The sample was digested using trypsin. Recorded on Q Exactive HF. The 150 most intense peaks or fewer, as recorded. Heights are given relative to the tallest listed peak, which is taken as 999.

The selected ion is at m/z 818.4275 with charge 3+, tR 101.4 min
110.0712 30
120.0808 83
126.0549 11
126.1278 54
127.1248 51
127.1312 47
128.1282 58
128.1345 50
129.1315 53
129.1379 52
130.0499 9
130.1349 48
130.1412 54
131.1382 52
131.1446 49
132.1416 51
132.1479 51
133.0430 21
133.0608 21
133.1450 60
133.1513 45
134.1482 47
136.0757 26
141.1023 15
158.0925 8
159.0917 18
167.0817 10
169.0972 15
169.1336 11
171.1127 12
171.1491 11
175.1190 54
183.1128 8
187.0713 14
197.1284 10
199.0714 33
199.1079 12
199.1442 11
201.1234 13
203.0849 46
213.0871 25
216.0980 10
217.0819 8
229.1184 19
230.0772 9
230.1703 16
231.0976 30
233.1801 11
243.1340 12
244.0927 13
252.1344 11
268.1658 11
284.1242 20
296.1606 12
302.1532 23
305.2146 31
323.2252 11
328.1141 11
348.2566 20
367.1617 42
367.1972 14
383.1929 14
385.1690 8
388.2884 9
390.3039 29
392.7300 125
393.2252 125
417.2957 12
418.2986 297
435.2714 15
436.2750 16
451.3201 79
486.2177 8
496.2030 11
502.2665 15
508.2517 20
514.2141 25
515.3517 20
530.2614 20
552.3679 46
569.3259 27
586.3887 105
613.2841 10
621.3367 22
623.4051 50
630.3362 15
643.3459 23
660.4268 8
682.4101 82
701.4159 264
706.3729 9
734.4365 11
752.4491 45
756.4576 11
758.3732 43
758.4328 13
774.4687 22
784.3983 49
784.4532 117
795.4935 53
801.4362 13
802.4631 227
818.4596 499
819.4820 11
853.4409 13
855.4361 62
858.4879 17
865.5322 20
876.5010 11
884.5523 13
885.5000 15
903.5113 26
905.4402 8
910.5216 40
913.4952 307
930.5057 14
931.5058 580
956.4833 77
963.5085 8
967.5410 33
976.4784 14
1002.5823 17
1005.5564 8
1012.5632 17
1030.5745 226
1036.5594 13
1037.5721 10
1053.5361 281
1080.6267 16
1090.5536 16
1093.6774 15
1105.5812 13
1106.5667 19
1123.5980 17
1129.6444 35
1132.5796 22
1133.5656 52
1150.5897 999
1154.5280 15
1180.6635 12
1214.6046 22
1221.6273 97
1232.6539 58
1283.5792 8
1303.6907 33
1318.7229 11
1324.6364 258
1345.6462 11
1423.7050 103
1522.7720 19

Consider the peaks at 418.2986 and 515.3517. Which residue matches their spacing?
The residue matching the gap of 97.0531 is proline (P), residue mass 97.0528.

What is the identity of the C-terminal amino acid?
R (arginine).

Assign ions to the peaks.
175.12 [y1], 393.23 [y3], 508.25 [y4], 621.34 [y5], 784.40 [y6], 855.44 [y7], 956.48 [y8], 1053.54 [y9], 1150.59 [y10], 1221.63 [y11], 1324.64 [y12], 1423.71 [y13], 1522.77 [y14], 418.30 [b1], 515.35 [b2], 586.39 [b3], 701.42 [b4], 802.46 [b5], 931.51 [b6], 1030.57 [b7], 1129.64 [b8], 1232.65 [b9], 1303.69 [b10], 158.09 [y1-NH3], 1132.58 [y10-H2O], 1133.57 [y10-NH3], 784.45 [b5-H2O], 913.50 [b6-H2O], 1012.56 [b7-H2O], 390.30 [a1], 774.47 [a5], 903.51 [a6], 1002.58 [a7], 141.10 [internal-PA-CO], 169.10 [internal-PA], 171.11 [internal-PT-CO], 171.15 [internal-VV-CO], 187.07 [internal-AD], 199.07 [internal-DT-H2O], 199.11 [internal-PT], 199.14 [internal-VV], 201.12 [internal-EV-CO], 203.08 [internal-VC], 213.09 [internal-TE-H2O], 217.08 [internal-DT], 229.12 [internal-EV], 231.10 [internal-TE], 284.12 [internal-PAD], 296.16 [internal-PPT], 302.15 [internal-VVC], 367.20 [internal-APPT], 385.17 [internal-PADT], 514.21 [internal-PADTE], 530.26 [internal-PPTAY], 613.28 [internal-PADTEV], 643.35 [internal-PPTAYI], 120.08 [immonium F], 136.08 [immonium Y], 305.21 [whole tag], 126.13 [reporter], 127.12 [reporter], 127.13 [reporter], 128.13 [reporter], 128.13 [reporter], 129.13 [reporter], 129.14 [reporter], 130.13 [reporter], 130.14 [reporter], 131.14 [reporter], 131.14 [reporter], 132.14 [reporter], 132.15 [reporter], 133.15 [reporter], 133.15 [reporter], 134.15 [reporter]

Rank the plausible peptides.
#1 [TMTpro]-LPADTEVVCAPPTAYIDFAR: 0.99

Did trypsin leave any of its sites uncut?
Zero missed sites.

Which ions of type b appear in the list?
b1, b2, b3, b4, b5, b6, b7, b8, b9 and b10.

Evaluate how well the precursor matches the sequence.
We calculate m/z 818.4284, so the error is -1.1 ppm.

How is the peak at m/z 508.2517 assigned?
m/z 508.2517 is due to y4, that is, the last 4 residues (DFAR), charge 1+.